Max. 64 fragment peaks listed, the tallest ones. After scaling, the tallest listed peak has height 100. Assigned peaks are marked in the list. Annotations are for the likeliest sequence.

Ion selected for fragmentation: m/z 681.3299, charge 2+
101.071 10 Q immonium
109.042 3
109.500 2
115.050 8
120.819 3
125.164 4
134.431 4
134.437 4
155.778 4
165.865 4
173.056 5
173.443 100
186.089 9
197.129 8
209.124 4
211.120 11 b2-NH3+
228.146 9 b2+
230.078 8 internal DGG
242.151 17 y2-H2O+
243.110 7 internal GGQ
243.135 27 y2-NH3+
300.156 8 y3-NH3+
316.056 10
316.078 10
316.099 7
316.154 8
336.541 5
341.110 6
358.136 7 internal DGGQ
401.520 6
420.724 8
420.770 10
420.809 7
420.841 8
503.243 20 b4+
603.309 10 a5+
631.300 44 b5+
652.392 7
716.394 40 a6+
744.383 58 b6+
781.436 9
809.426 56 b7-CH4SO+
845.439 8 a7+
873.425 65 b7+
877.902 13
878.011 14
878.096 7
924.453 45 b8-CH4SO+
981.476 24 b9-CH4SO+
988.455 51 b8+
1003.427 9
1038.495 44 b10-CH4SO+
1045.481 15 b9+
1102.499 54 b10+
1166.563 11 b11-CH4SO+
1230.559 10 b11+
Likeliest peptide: ARQM(ox)QLEDGGQL
Certainty: almost certain, 99%
Formula: C54H92N18O21S
Bond coverage: 9 of 11
Protein match: Ribosome biogenesis protein SLX9 homolog (SLX9, Q9NSI2)
Location: 219-230
Organism: Homo sapiens
Precursor neutral mass: 1360.645 Da

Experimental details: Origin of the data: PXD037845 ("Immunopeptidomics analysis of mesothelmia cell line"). Sample from Homo sapiens. Prep note: protease digestion skipped. Tandem mass spectra were obtained on Orbitrap Fusion.